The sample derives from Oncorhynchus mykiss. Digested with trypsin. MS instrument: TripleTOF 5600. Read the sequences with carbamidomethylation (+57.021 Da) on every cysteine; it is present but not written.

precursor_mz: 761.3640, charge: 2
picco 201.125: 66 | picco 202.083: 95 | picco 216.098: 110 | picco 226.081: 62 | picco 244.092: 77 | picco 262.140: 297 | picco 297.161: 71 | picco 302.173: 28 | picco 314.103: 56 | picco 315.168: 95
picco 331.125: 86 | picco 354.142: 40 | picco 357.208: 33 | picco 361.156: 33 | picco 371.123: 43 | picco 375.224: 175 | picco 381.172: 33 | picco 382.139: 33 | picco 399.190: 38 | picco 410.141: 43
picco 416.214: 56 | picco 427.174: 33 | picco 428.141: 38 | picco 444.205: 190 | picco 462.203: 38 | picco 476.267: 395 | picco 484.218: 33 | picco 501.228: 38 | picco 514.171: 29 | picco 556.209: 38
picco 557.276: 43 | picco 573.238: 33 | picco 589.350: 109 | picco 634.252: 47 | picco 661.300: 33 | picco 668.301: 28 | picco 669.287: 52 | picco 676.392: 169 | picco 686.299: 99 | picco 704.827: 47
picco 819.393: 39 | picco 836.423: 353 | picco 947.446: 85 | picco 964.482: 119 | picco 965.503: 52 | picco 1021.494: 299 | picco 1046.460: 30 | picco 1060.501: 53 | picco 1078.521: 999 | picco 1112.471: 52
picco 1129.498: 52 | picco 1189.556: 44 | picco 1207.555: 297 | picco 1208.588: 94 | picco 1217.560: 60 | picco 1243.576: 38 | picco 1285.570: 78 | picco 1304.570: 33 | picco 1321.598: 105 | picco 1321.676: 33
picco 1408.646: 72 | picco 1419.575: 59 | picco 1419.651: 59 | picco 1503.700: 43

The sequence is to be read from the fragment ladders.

The neutral mass is 1520.713 Da for the 2+ precursor at m/z 761.3640.

y series, C-terminal end first, starting from the mass of water plus a proton (19.018):
y2 262.140: +243.122 = tentatively D + K, or R + S, order unknown
y3 375.224: +113.084 = L/I
y4 476.267: +101.043 = T
y5 589.350: +113.083 = L/I
y6 676.392: +87.042 = S
y7 836.423: +160.031 = C(+57.02)
y8 964.482: +128.059 = Q
y9 1021.494: +57.012 = G
y10 1078.521: +57.027 = G
y11 1207.555: +129.034 = E
y12 1321.598: +114.043 = N
y13 1408.646: +87.048 = S
Gap from the last y ion to MH+: 113.07 = L/I

b series read N-terminus first; origin at a proton (1.007):
b2 201.125: +200.118 = tentatively L/I + S, or T + V, order unknown
b3 315.168: +114.043 = N
b4 444.205: +129.037 = E
b5 501.228: +57.023 = G
b7 686.299: +185.071 = tentatively A + N, or G + Q, order unknown
b(n) 1046.460: +360.161 = residues left unassigned

Result: LSNEGGQCSLTL<gap 243.122>, incomplete where a mass is shown. Mass does not tell L from I, so L stands for either.

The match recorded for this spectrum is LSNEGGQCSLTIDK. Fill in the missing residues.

Gap 243.122 -> DK (243.122)
Peptide mass: 1520.714 Da (calculated).

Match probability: 99%
Peak labels: 201.125 b2 | 202.083 int(SN) | 216.098 int(NE-CO) | 226.081 int(NE-H2O) | 244.092 int(NE) | 262.140 y2 | 297.161 b3-H2O | 302.173 int(SLT) | 315.168 b3 | 331.125 int(SNE) | 357.208 y3-H2O | 361.156 int(CSL) | 375.224 y3 | 416.214 a4 | 444.205 b4 | 462.203 int(CSLT) | 476.267 y4 | 501.228 b5 | 589.350 y5 | 661.300 y12++ | 668.301 b7-H2O | 669.287 b7-NH3 | 676.392 y6 | 686.299 b7 | 704.827 y13++ | 819.393 y7-NH3 | 836.423 y7 | 947.446 y8-NH3 | 964.482 y8 | 1021.494 y9 | 1046.460 b10 | 1060.501 y10-H2O | 1078.521 y10 | 1129.498 b11-H2O | 1189.556 y11-H2O | 1207.555 y11 | 1243.576 b12-NH3 | 1304.570 y12-NH3 | 1321.598 y12 | 1408.646 y13